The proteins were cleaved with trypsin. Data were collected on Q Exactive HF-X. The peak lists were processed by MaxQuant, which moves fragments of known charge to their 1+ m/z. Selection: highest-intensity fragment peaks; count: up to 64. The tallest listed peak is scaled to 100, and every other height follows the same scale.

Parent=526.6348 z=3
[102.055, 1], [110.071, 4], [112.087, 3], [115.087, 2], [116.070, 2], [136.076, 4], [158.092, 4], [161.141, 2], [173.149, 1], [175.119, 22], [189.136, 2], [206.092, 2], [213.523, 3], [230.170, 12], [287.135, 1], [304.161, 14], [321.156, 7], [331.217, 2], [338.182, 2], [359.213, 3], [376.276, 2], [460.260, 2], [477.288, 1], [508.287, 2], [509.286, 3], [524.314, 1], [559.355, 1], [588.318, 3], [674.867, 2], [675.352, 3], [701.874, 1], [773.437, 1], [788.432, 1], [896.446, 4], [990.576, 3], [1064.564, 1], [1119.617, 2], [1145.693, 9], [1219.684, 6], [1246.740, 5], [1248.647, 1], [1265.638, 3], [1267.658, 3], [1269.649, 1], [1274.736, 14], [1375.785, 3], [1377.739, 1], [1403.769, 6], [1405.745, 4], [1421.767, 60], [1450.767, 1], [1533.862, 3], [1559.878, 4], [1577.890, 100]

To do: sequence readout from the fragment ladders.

For precursor m/z 526.6348 and charge 3+: neutral mass 1576.883 Da.

y series from the C-terminal end, starting value H2O + H+ (19.018):
y1 175.119: +156.101 = R
y2 304.161: +129.042 = E
y 990.576: +686.415 = unidentified residues
y 1219.684: +229.108 = a gap consistent with Q + T
End of the y ladder to MH+: 358.21 = E with the terminal +229.16

b series | from N-terminus | start H+ (1.007):
b1 359.213: +358.206 = E with the terminal +229.16
b2 460.260: +101.047 = T
b3 588.318: +128.058 = Q
b4 675.352: +87.034 = S
b5 788.432: +113.080 = L/I
b6 1145.693: +357.261 = K(+229.16)
b7 1274.736: +129.043 = E
b8 1403.769: +129.033 = E
Last b -> MH+ - H2O (whole peptide): 156.11 = R

It matches [TMT6plex]-ETQSLK[TMT6plex]EER, which is 1576.883 Da by calculation. These steps cannot tell L from I.

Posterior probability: 0.99
Identified fragments: immonium E = 102.055 | immonium R-NH3 = 112.087 | y1-NH3+ = 158.092 | y1+ = 175.119 | tag ion = 230.170 | y2-NH3+ = 287.135 | y2+ = 304.161 | a1+ = 331.217 | b1+ = 359.213 | b2+ = 460.260 | b3+ = 588.318 | b4+ = 675.352 | y4-NH3+ = 773.437 | b5+ = 788.432 | y6+ = 990.576 | b6+ = 1145.693 | y8+ = 1219.684 | a7+ = 1246.740 | b7+ = 1274.736 | a8+ = 1375.785 | b8+ = 1403.769 | p+ = 1577.890